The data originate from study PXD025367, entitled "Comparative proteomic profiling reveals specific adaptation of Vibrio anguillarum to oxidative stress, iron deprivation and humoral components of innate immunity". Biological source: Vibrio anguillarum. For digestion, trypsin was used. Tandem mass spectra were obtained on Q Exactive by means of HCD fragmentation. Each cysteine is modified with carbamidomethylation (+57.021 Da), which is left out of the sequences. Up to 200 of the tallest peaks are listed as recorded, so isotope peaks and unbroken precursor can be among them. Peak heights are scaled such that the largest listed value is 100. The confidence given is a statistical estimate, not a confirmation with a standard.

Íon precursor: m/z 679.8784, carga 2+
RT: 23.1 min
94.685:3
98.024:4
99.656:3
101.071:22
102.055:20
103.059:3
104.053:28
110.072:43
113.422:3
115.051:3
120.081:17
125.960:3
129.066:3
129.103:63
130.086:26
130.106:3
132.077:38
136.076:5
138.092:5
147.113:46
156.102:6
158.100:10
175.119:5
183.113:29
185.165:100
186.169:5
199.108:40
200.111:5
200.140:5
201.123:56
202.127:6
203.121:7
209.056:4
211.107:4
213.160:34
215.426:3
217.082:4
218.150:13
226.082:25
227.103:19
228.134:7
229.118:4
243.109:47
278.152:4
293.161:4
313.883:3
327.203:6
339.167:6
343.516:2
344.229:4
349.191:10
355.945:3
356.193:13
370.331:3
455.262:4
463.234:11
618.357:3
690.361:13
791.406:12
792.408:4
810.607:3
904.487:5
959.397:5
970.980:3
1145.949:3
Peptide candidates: {"VINQLTGGLGGMAK": "99%"}
Formula: C58H103N17O18S | Calculated mass: 1357.7388 Da | Measured neutral mass: 1357.742 Da
Fragment matches: 147.113 -> y1 | 218.150 -> y2 | 349.191 -> y3 | 463.234 -> y5 | 690.361 -> y8 | 791.406 -> y9 | 904.487 -> y10 | 213.160 -> b2 | 327.203 -> b3 | 455.262 -> b4 | 129.103 -> y1-H2O | 130.086 -> y1-NH3 | 200.140 -> y2-H2O | 201.123 -> y2-NH3 | 185.165 -> a2 | 115.051 -> int. GG | 228.134 -> int. IN | 243.109 -> int. NQ | 356.193 -> int. INQ | 101.071 -> Q immonium | 104.053 -> M immonium | 130.106 -> y1-H2O isotope | 186.169 -> a2 isotope | 202.127 -> y2-NH3 isotope | 792.408 -> y9 isotope